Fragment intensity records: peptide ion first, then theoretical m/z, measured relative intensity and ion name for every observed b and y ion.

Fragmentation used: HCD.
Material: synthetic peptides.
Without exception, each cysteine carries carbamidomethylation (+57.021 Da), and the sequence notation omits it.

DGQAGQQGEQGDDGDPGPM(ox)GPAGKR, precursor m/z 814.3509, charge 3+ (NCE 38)
[173.06,31] = b2 | [175.12,21] = y1 | [293.18,2] = y6^2+ | [301.11,64] = b3 | [303.21,3] = y2
[360.24,11] = y3 | [366.69,2] = y7^2+ | [372.15,22] = b4 | [415.22,25] = y8^2+ | [429.17,8] = b5
[431.27,3] = y4 | [443.73,14] = y9^2+ | [492.26,100] = y10^2+ | [528.33,17] = y5 | [557.23,5] = b6
[578.28,1] = y12^2+ | [585.35,38] = y6 | [635.80,2] = y13^2+ | [685.29,3] = b7 | [721.82,3] = y15^2+
[732.38,5] = y7 | [785.85,2] = y16^2+ | [829.43,11] = y8 | [871.35,2] = b9 | [878.88,3] = y18^2+
[886.46,9] = y9 | [942.91,1] = y19^2+ | [983.51,70] = y10 | [1070.97,1] = y22^2+ | [1155.56,5] = y12
[1270.58,2] = y13 | [1442.63,3] = y15 | [1570.69,1] = y16

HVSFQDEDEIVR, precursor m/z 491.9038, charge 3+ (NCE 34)
[175.12,73] = y1 | [237.13,80] = b2 | [274.19,42] = y2 | [300.15,4] = b5^2+ | [324.17,26] = b3
[357.66,2] = b6^2+ | [387.27,53] = y3 | [438.21,4] = y7^2+ | [471.24,39] = b4 | [516.31,94] = y4
[599.29,20] = b5 | [631.34,100] = y5 | [650.30,4] = b11^2+ | [714.32,29] = b6 | [760.38,27] = y6
[875.41,39] = y7 | [958.39,4] = b8 | [1087.43,3] = b9 | [1200.52,2] = b10

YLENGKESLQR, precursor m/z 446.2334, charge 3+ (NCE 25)
[175.12,3] = y1 | [208.63,1] = y3^2+ | [277.15,13] = b2 | [303.18,4] = y2 | [380.72,2] = y6^2+
[406.20,1] = b3 | [409.23,6] = y7^2+ | [416.26,2] = y3 | [466.25,22] = y8^2+ | [503.29,11] = y4
[530.77,100] = y9^2+ | [577.26,1] = b5 | [587.31,82] = y10^2+ | [632.34,15] = y5 | [705.36,1] = b6
[760.43,2] = y6 | [817.45,5] = y7 | [931.50,2] = y8

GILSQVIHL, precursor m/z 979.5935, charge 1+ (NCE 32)
[171.11,5] = b2 | [269.16,100] = y2 | [284.20,16] = b3 | [371.23,10] = b4 | [382.24,40] = y3
[481.31,11] = y4 | [499.29,16] = b5 | [598.36,52] = b6 | [609.37,6] = y5 | [696.40,11] = y6
[711.44,18] = b7 | [809.49,8] = y7 | [848.50,39] = b8

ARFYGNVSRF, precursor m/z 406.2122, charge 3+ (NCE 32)
[166.09,5] = y1 | [228.15,33] = b2 | [254.65,1] = y4^2+ | [322.19,14] = y2 | [375.21,27] = b3
[409.22,100] = y3 | [448.22,1] = b8^2+ | [508.29,29] = y4 | [538.28,16] = b4 | [595.30,35] = b5
[622.33,9] = y5 | [679.35,6] = y6 | [709.34,42] = b6

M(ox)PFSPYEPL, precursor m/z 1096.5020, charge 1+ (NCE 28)
[132.10,6] = y1 | [229.15,43] = y2 | [245.10,24] = b2 | [358.20,13] = y3 | [392.16,27] = b3
[479.20,79] = b4 | [576.25,4] = b5 | [618.31,86] = y5 | [705.35,39] = y6 | [739.31,19] = b6
[868.35,100] = b7 | [949.47,6] = y8

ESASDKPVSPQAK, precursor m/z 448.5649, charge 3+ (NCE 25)
[147.11,6] = y1 | [217.08,11] = b2 | [222.13,24] = y4^2+ | [265.65,11] = y5^2+ | [363.71,15] = y7^2+
[427.76,21] = y8^2+ | [443.26,65] = y4 | [485.27,30] = y9^2+ | [528.79,100] = y10^2+ | [530.29,53] = y5
[564.31,75] = y11^2+ | [607.82,16] = y12^2+ | [629.36,15] = y6 | [726.41,37] = y7

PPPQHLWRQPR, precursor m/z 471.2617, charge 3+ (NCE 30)
[175.12,4] = y1 | [195.11,3] = b2 | [272.17,1] = y2 | [400.23,2] = y3 | [428.25,1] = y6^2+
[496.78,5] = y7^2+ | [557.28,1] = b5 | [560.81,7] = y8^2+ | [609.34,100] = y9^2+ | [657.86,77] = y10^2+

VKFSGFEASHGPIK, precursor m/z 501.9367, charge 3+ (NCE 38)
[147.11,59] = y1 | [228.17,24] = b2 | [260.20,13] = y2 | [276.17,15] = y5^2+ | [319.68,6] = y6^2+
[355.20,5] = y7^2+ | [357.25,29] = y3 | [375.24,16] = b3 | [414.27,100] = y4 | [419.72,7] = y8^2+
[493.26,6] = y9^2+ | [521.77,6] = y10^2+ | [551.33,47] = y5 | [565.29,30] = y11^2+ | [638.36,50] = y6
[666.36,4] = b6 | [709.40,84] = y7 | [795.40,5] = b7 | [838.44,64] = y8 | [985.51,19] = y9
[1042.53,38] = y10 | [1129.56,36] = y11 | [1276.63,5] = y12

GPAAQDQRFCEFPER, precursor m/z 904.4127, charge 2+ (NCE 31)
[155.08,7] = b2 | [175.12,36] = y1 | [297.16,5] = b4 | [401.21,17] = y3 | [425.21,4] = b5
[540.24,6] = b6 | [548.28,34] = y4 | [570.77,3] = y8^2+ | [634.80,100] = y9^2+ | [668.30,3] = b7
[677.33,4] = y5 | [692.31,7] = y10^2+ | [756.34,3] = y11^2+ | [791.86,5] = y12^2+ | [824.40,5] = b8
[827.38,10] = y13^2+ | [837.36,6] = y6 | [984.42,13] = y7 | [1131.50,3] = b10 | [1260.54,28] = b11
[1268.58,3] = y9 | [1407.61,14] = b12 | [1633.71,15] = b14

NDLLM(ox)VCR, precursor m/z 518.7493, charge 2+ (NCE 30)
[175.12,14] = y1 | [230.08,82] = b2 | [291.13,3] = y4^2+ | [335.15,23] = y2 | [343.16,66] = b3
[347.67,12] = y5^2+ | [404.21,8] = y6^2+ | [434.22,43] = y3 | [456.25,5] = b4 | [581.25,95] = y4
[694.34,100] = y5 | [807.42,42] = y6 | [922.45,9] = y7

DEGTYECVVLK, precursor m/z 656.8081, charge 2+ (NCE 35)
[147.11,100] = y1 | [245.08,90] = b2 | [260.20,53] = y2 | [302.10,39] = b3 | [359.27,31] = y3
[403.15,11] = b4 | [458.33,14] = y4 | [618.36,40] = y5 | [747.41,51] = y6 | [910.47,48] = y7
[1011.52,22] = y8 | [1068.54,34] = y9

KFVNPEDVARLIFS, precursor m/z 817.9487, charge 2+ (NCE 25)
[253.12,13] = y2 | [276.17,16] = b2 | [375.24,24] = b3 | [489.28,23] = b4 | [573.81,6] = y10^2+
[578.81,6] = b10^2+ | [586.33,3] = b5 | [630.83,2] = y11^2+ | [635.35,14] = b11^2+ | [680.37,1] = y12^2+
[691.89,100] = b12^2+ | [706.42,7] = y6 | [715.38,5] = b6 | [753.90,6] = y13^2+ | [765.43,72] = b13^2+
[805.49,30] = y7 | [830.40,22] = b7 | [920.52,5] = y8 | [929.47,4] = b8 | [1000.51,2] = b9
[1049.56,2] = y9 | [1146.62,52] = y10 | [1156.61,2] = b10 | [1260.66,18] = y11 | [1359.73,13] = y12
[1506.80,4] = y13

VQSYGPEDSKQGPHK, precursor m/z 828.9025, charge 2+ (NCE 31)
[147.11,7] = y1 | [228.13,100] = b2 | [284.17,9] = y2 | [315.17,42] = b3 | [438.25,20] = y4
[561.78,22] = y10^2+ | [566.30,17] = y5 | [590.29,50] = y11^2+ | [671.82,27] = y12^2+ | [694.40,15] = y6
[715.34,73] = y13^2+ | [779.37,18] = y14^2+ | [781.43,23] = y7 | [896.46,12] = y8 | [1025.50,10] = y9
[1122.55,75] = y10 | [1179.58,86] = y11 | [1342.64,26] = y12 | [1429.67,62] = y13